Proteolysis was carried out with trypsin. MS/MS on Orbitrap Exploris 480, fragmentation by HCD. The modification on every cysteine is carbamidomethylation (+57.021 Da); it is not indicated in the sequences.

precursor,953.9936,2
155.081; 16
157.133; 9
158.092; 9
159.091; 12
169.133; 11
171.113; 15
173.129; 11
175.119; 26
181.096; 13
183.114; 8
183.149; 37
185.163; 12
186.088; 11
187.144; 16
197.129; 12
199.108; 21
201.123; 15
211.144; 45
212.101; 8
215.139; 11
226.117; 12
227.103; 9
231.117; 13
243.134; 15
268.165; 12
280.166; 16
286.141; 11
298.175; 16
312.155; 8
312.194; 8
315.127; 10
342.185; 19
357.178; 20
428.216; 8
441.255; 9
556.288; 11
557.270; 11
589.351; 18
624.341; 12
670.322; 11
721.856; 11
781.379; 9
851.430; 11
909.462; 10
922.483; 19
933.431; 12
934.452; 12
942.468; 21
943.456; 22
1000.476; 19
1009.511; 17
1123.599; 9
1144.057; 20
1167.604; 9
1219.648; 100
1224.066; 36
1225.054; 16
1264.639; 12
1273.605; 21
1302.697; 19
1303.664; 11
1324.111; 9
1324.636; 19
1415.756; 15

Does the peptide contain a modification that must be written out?
Yes, specifically oxidation on M7.

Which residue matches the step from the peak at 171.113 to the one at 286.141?
It works out to 115.028, which fits aspartate (D) (residue mass 115.027).

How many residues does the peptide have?
Residues: 18.

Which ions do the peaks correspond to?
158.092 -> y1-NH3 | 171.113 -> b2 | 175.119 -> y1 | 280.166 -> int PLS-H2O | 286.141 -> b3 | 298.175 -> int PLS | 357.178 -> b4 | 428.216 -> b5 | 589.351 -> y5 | 670.322 -> b7-H2O | 851.430 -> y7 | 922.483 -> y8 | 1009.511 -> y9 | 1219.648 -> y11 | 1302.697 -> y12-CH4SO

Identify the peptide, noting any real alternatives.
1. LGDAALM[+15.9949]PLSAFDAVLMR 0.99

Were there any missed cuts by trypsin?
No missed cleavages.

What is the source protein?
Glutathione synthetase (gshB, Q1LRU7), residues 68 to 85.

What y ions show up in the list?
y1, y5, y7, y8, y9 and y11.

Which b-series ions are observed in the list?
b2, b3, b4 and b5.